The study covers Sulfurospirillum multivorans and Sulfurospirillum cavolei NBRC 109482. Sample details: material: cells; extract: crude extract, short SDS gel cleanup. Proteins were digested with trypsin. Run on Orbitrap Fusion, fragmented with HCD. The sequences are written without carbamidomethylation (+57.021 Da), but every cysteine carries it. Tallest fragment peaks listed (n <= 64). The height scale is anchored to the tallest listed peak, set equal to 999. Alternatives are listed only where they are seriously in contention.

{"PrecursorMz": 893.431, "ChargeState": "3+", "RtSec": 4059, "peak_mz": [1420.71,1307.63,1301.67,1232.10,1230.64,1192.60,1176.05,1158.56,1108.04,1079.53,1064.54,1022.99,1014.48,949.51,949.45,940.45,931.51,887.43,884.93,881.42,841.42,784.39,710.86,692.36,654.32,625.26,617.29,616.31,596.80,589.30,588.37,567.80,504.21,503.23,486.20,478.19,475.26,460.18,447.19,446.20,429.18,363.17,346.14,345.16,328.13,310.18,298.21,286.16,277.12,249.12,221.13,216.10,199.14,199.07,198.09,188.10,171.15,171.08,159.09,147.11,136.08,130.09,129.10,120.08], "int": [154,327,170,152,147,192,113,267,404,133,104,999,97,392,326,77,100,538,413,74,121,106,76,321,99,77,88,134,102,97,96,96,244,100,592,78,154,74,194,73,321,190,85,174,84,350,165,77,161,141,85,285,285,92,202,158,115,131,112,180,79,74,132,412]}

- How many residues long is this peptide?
  A total of 23 residues.

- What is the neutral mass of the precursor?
  Using (m/z − 1.00728) × 3, the mass is 2677.271 Da.

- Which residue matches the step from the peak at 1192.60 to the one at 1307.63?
  The interval measures 115.03 and matches aspartate (D), residue mass 115.03.

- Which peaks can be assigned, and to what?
  * 120.08 = immonium F
* 129.10 = y1-H2O+
* 130.09 = y1-NH3+
* 136.08 = immonium Y
* 147.11 = y1+
* 188.10 = a2+
* 198.09 = b2-H2O+
* 199.07 = b2-NH3+
* 216.10 = b2+
* 221.13 = internal FT-CO
* 249.12 = internal FT
* 277.12 = internal FE
* 310.18 = y2+
* 345.16 = b3-H2O+
* 346.14 = b3-NH3+
* 363.17 = b3+
* 446.20 = b4-H2O+
* 447.19 = b4-NH3+
* 475.26 = y8++
* 478.19 = internal FESN
* 503.23 = b5-H2O+
* 504.21 = b5-NH3+
* 596.80 = y10++
* 616.31 = b6-H2O+
* 617.29 = b6-NH3+
* 654.32 = y11++
* 692.36 = y6+
* 710.86 = y12++
* 784.39 = y13++
* 841.42 = y14++
* 884.93 = y15++
* 887.43 = prec-H2O+++
* 940.45 = y16-H2O++
* 949.45 = y16++
* 949.51 = y8+
* 1014.48 = y17-NH3++
* 1022.99 = y17++
* 1064.54 = y9+
* 1079.53 = y18++
* 1108.04 = y19++
* 1158.56 = y20++
* 1176.05 = b21-H2O++
* 1192.60 = y10+
* 1232.10 = y21++
* 1307.63 = y11+
* 1420.71 = y12+

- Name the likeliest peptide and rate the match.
  QSFTGIFESNFIDQDTRPGVEYK
P(correct): 99%
Other possibilities: n/a
Likely co-fragmented peptide: VVVWANNADEVSQILK [z=2] - b2+ 199.14, b3+ 298.21, y5+ 588.37, y8+ 931.51, y11+ 1230.64, y12+ 1301.67